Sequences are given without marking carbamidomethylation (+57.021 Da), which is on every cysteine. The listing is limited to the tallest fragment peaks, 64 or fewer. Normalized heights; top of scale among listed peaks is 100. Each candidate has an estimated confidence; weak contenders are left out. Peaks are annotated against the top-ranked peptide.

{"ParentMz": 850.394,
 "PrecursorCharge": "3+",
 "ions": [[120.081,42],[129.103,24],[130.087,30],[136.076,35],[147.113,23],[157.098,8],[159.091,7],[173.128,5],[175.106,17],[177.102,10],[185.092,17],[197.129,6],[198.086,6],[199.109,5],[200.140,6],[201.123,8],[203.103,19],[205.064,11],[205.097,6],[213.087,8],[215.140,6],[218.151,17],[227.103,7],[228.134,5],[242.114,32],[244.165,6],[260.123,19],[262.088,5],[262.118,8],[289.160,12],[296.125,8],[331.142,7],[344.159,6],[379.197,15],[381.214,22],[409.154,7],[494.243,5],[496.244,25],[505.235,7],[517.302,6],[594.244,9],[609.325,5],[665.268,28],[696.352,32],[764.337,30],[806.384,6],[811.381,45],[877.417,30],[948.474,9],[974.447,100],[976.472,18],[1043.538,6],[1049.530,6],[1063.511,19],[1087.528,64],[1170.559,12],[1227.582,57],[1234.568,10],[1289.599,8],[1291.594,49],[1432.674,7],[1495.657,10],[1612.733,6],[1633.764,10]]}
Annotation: 120.08 = immonium F; 215.14 = a2+; 289.16 = y3+; 505.24 = y5+; 665.27 = y6+; 764.34 = y7+; 806.38 = y15-H2O++; 877.42 = y8+; 976.47 = y9+; 1063.51 = y10+; 1289.60 = y12+; 1612.73 = y15-NH3+
ID: LEETFNSVQPDPESVIVCTDGGR - good
Modifications: only the fixed ones | Molecular formula: C107H169N29O41S | Monoisotopic mass: 2548.1751 Da | Intensity explained: 19% | Protein match: SEC23-interacting protein (sec23ip, Q08BR7) | Location: 277-299 | Protein's organism: Danio rerio | Order not shown by the fragments: L1-D11, P12-E13, T19-D20, G21-R23

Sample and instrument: Derived from Danio rerio. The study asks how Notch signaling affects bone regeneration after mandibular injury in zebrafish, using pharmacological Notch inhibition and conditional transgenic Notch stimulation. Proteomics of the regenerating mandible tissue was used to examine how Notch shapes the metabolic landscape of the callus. Sample details: material: regenerating mandible tissue. The proteins were cleaved with trypsin. Acquisition instrument: Q Exactive HF. Processing: isotope clusters collapsed and converted to charge 1; other peaks left as measured.